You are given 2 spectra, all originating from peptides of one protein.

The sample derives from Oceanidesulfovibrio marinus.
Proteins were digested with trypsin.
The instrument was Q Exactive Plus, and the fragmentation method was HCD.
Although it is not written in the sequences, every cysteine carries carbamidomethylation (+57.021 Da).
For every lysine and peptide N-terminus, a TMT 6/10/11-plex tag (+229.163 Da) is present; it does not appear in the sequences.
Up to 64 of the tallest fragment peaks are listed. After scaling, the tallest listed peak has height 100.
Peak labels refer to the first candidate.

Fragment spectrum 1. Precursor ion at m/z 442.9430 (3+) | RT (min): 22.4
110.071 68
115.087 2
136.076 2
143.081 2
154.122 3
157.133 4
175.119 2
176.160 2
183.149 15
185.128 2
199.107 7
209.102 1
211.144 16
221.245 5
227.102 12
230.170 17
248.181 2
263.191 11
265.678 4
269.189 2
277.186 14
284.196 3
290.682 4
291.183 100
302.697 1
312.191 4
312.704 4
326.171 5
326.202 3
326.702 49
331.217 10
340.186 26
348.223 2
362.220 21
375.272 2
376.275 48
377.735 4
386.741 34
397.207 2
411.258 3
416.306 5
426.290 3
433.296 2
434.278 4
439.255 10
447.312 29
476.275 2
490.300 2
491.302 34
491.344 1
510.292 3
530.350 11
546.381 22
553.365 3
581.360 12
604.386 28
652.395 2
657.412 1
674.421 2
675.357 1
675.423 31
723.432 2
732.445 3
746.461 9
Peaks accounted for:
110.07  H immonium
115.09  internal-AA-28
143.08  internal-AA
157.13  internal-AL-28
185.13  internal-AL
209.10  internal-HA
230.17  intact tag
291.18  b3^2+
302.70  y3^2+
326.70  b4^2+
331.22  b1
362.22  b5^2+
376.28  y1
416.31  a2
426.29  b2-18
476.28  b7^2+
491.30  y2
553.37  a3
581.36  b3
604.39  y3
652.40  b4
657.41  y4-18
675.42  y4
723.43  b5
746.46  y5
Peptide call: TIHAALDK (confidence 0.99)

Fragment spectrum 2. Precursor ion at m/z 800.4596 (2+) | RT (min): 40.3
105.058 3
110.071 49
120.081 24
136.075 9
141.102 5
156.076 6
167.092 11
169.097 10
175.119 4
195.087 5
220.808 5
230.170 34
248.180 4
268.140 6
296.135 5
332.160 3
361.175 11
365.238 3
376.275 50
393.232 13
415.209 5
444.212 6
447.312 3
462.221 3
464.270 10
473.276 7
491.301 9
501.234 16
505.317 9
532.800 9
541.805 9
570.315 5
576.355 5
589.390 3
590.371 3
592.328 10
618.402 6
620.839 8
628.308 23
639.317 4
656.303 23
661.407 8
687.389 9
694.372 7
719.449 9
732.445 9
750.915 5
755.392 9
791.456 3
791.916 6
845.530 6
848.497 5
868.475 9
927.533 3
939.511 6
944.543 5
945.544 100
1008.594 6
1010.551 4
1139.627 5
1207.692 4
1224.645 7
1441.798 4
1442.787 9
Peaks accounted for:
136.08  Y immonium
230.17  intact tag
365.24  a1
376.28  y1
393.23  b1
464.27  b2
491.30  y2
590.37  y3
592.33  b3
661.41  y4
732.45  y5
755.39  b4
791.46  parent-18^2+
845.53  y6
868.48  b5
939.51  b6
1008.59  y7
1010.55  b7
1207.69  y9
1224.65  b9
Peptide call: YAQYLAAVDK (confidence 0.99)

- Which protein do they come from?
  Aldo/keto reductase (DQK91_07495, A0A6P1ZMS0).

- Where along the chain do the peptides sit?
  TIHAALDK (39-46), YAQYLAAVDK (239-248).

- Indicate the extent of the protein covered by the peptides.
  They cover 5% of the protein, 18 of its 329 residues.